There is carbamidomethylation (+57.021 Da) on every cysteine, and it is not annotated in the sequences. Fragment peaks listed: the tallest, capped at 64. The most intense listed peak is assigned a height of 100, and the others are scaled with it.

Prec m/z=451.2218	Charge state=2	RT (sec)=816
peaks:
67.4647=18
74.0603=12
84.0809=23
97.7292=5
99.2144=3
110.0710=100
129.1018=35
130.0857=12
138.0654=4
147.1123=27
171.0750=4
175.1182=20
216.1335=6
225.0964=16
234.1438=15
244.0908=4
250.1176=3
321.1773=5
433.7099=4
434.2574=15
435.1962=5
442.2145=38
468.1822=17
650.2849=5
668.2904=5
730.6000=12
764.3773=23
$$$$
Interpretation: HSQDLSSK [almost certain, 99%]
PTMs: none
Chemical formula: C36H60N12O15
Monoisotopic mass: 900.4301 Da
Precursor mass error: -1.2 ppm
Intensity explained: 79%
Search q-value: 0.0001
Protein match: E3 ubiquitin-protein ligase RNF213 (RNF213, Q63HN8)
Species: Homo sapiens
Neutral mass: 900.429 Da
Residues whose order the peaks leave open: Q3-D4
Identified fragments: K-17 immonium 84.0809 | H immonium 110.0710 | y1-18 129.1018 | y1-17 130.0857 | y1 147.1123 | y2-18 216.1335 | b2 225.0964 | y2 234.1438 | int(QD) 244.0908 | y3 321.1773 | y4 434.2574 | p-18^2 442.2145 | b4 468.1822 | b6-18 650.2849 | b6 668.2904 | y7 764.3773

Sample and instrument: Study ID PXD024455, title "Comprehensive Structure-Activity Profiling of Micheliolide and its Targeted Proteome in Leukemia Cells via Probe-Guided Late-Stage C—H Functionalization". This sample is of Homo sapiens origin. The sample: strain: M9-ENL1; material: cell lysate; extract: neutravidin pull-down with biotinylated micheliolide probe. Proteolytic enzyme: trypsin. How were the spectra acquired? On Q Exactive Plus, using HCD.